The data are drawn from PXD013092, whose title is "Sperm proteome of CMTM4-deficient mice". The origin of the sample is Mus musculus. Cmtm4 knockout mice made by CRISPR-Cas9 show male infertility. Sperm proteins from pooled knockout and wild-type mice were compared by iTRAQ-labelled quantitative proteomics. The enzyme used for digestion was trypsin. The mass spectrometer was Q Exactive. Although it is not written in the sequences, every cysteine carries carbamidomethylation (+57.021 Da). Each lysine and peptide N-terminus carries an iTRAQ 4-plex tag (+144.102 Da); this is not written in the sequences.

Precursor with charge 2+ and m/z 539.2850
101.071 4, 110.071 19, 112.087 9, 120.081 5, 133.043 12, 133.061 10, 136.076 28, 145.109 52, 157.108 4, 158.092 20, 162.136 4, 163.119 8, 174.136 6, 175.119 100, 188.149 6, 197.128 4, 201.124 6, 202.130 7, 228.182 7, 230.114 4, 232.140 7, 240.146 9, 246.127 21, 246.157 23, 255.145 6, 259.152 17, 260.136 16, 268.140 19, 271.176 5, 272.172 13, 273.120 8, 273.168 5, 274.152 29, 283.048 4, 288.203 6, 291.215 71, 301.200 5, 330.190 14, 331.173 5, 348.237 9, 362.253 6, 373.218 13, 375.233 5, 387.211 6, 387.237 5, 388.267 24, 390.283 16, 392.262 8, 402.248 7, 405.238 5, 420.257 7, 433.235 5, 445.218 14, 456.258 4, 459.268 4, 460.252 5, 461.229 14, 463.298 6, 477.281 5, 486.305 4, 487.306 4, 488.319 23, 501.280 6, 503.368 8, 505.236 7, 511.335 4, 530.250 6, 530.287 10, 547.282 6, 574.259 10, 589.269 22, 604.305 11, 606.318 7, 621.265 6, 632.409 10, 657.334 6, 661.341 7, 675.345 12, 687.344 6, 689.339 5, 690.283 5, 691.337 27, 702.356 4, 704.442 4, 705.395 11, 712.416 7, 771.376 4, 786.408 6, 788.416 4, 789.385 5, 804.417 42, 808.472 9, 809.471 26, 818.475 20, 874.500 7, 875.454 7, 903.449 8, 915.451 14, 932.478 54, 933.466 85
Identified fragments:
m/z 175.119: y1 +R
m/z 460.252: y4 +GLD
m/z 547.282: y5 +S
m/z 604.305: y6 +G
m/z 691.337: y7 +S
m/z 804.417: y8 +L
m/z 274.152: b1 +E
m/z 387.237: b2 +L
m/z 675.345: b6
m/z 788.416: b7 +L
m/z 903.449: b8 +D
m/z 157.108: y1-H2O
m/z 158.092: y1-NH3
m/z 273.120: y2-NH3
m/z 530.250: y5-NH3
m/z 786.408: y8-H2O
m/z 456.258: b3-H2O
m/z 657.334: b6-H2O
m/z 246.157: a1
m/z 875.454: a8
m/z 530.287: parent-H2O²⁺
m/z 112.087: imm. R-NH3
m/z 145.109: intact tag
Proposed peptides: {"ELSGSGLDR": "firm, 99%"}
Formula: C41[13C]3H76N13[15N]O17
Error: -2.7 ppm
Intensity explained: 31%
Bond coverage: 8 of 8
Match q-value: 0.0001
From protein: Conserved oligomeric Golgi complex subunit 8 (Cog8, Q9JJA2)
Position in protein: 58-66
Measured neutral mass: 1076.555 Da